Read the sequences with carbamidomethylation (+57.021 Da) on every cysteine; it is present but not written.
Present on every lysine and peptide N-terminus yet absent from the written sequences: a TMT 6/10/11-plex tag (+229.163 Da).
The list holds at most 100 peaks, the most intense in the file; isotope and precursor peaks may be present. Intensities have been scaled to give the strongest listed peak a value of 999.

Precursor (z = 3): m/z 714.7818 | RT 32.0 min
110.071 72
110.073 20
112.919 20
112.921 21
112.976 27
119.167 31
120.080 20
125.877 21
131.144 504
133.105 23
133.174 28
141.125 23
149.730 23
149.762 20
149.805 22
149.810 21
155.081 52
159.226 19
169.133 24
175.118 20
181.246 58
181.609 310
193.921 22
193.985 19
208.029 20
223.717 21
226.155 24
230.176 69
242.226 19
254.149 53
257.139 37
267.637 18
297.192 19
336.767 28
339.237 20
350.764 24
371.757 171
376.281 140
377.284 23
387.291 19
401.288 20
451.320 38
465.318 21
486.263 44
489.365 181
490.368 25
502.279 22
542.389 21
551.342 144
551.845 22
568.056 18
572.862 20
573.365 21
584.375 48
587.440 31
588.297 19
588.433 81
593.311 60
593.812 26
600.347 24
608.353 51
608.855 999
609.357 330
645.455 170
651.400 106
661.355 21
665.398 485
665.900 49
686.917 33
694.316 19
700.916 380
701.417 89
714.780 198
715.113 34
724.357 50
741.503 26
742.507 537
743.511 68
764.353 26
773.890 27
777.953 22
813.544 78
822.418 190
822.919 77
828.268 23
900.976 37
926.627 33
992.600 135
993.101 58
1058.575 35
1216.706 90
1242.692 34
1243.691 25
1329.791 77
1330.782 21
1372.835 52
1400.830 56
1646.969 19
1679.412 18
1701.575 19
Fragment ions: 376.281 [y1+ +K]; 489.365 [y2+ +L]; 588.433 [y3+ +V]; 645.455 [y4+ +G]; 742.507 [y5+ +P]; 371.757 [y5++]; 813.544 [y6+ +A]; 926.627 [y7+ +L]; 587.440 [b1+ +K]; 350.764 [b2++ +I]; 401.288 [b3++ +T]; 465.318 [b4++ +Q]; 551.342 [b6++ +GD]; 1216.706 [b7+ +D]; 608.855 [b7++]; 1329.791 [b8+ +L]; 665.398 [b8++]; 1400.830 [b9+ +A]; 700.916 [b9++]; 777.953 [b11++ +PG]; 600.347 [b7-NH3++]; 1372.835 [a9+]; 714.780 [precursor+++]; 131.144 [reporter ion]; 377.284 [y1+ isotope]; 490.368 [y2+ isotope]; 551.845 [b6++ isotope]; 609.357 [b7++ isotope]; 665.900 [b8++ isotope]; 701.417 [b9++ isotope]; 715.113 [precursor+++ isotope]; 743.511 [y5+ isotope]
Proposed sequence: KITQGDDLAPGVLK
Confidence: 99%
Alternatives: n/a
Calculated monoisotopic mass: 2141.3028 Da; Precursor mass error: +9.7 ppm; Matched intensity: 66%; Cleavages seen: 12 of 13; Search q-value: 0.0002; Species: Escherichia coli; Stretches of unproven order: G5-D6

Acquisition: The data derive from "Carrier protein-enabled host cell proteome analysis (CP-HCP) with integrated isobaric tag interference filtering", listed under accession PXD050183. The specimen is from Escherichia coli. Sample conditions: strain: DH5-alpha; material: cell lysate digest; medium: LB broth. Cleavage enzyme: trypsin. Measured on Orbitrap Fusion (HCD).